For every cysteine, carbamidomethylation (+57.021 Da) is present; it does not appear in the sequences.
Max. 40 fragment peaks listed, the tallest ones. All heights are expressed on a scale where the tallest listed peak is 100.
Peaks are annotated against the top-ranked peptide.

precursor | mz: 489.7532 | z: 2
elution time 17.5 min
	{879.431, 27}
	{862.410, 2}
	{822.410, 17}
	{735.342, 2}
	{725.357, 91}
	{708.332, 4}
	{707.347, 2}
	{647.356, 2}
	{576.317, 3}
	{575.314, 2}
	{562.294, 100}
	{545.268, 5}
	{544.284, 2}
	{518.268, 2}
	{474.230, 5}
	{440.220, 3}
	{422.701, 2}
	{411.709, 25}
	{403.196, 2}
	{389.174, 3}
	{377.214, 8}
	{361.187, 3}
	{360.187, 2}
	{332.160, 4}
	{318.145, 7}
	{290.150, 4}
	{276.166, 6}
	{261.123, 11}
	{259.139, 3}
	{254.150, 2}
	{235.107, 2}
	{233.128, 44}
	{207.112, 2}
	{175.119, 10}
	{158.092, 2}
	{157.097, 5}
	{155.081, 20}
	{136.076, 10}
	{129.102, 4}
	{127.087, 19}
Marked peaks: 175.119 (y1), 276.166 (y2), 377.214 (y3), 562.294 (y5), 725.357 (y6), 822.410 (y7), 411.709 (y7^2+), 879.431 (y8), 440.220 (y8^2+), 157.097 (b2), 254.150 (b3), 158.092 (y1-17), 259.139 (y2-17), 360.187 (y3-17), 474.230 (y4-17), 544.284 (y5-18), 545.268 (y5-17), 707.347 (y6-18), 708.332 (y6-17), 403.196 (y7-17^2+), 862.410 (y8-17), 129.102 (a2), 127.087 (int. GP-28), 155.081 (int. GP), 207.112 (int. YA-28), 233.128 (int. PY-28), 235.107 (int. YA), 261.123 (int. PY), 318.145 (int. GPY), 332.160 (int. PYA), 136.076 (imm Y)
Call: VGPYANTTR (prob. 99%)
Chemical formula: C42H67N13O14 | Monoisotopic mass: 977.4930 Da | Precursor error: -1.2 ppm | Bonds covered: 7 of 8 | Order not shown by the fragments: A5-N6

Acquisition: Fragment ions were generated by HCD. The sample consists of synthetic peptides.